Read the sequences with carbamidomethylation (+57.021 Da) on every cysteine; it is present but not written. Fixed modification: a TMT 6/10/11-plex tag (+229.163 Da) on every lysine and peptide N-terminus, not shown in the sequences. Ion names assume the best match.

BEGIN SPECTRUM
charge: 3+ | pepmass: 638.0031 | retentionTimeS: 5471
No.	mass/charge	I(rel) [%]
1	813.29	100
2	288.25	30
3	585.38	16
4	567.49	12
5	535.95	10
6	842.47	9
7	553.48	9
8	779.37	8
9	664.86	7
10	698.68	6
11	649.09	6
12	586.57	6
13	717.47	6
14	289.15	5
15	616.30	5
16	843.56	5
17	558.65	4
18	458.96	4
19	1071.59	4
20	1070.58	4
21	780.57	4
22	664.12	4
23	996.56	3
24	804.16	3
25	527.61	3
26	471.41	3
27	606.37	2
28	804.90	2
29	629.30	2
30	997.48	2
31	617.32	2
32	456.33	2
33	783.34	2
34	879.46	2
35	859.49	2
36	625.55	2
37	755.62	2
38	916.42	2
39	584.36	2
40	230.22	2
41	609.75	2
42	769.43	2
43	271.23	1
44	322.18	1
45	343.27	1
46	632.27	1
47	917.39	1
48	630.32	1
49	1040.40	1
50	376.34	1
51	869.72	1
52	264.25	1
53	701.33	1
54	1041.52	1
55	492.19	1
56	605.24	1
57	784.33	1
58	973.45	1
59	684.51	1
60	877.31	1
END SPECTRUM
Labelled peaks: 288.25 = y2; 616.30 = y5; 779.37 = y6; 916.42 = y7; 458.96 = y7^2+; 973.45 = y8; 1070.58 = y9; 535.95 = y9^2+; 456.33 = b2; 585.38 = b3; 842.47 = b5; 996.56 = b7; 567.49 = b8^2+; 813.29 = b12^2+; 586.57 = b3 M+1; 617.32 = y5 M+1; 843.56 = b5 M+1; 997.48 = b7 M+1
ID: LIEPCPGHYVNDLR (firm, 99%)
Modified residues: only the fixed ones
Formula: C82[13C]4H135N22[15N]O24S
Matched intensity: 68%
Bonds covered: 8 of 13
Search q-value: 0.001
Protein's organism: Paratrimastix pyriformis
Precursor neutral mass: 1910.987 Da
Order taken from the database: L1-I2, P4-C5, V10-D12, L13-R14

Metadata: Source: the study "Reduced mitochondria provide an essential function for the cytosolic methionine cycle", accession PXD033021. The sample was taken from Paratrimastix pyriformis. Sample conditions: material: cells; tmt channels: differential centrifugation subcellular fractions (LOPIT). Peptides were generated by digestion with trypsin. Instrument: Orbitrap Fusion (fragmentation by CID). The fragment scans are low resolution (about ±0.5 m/z).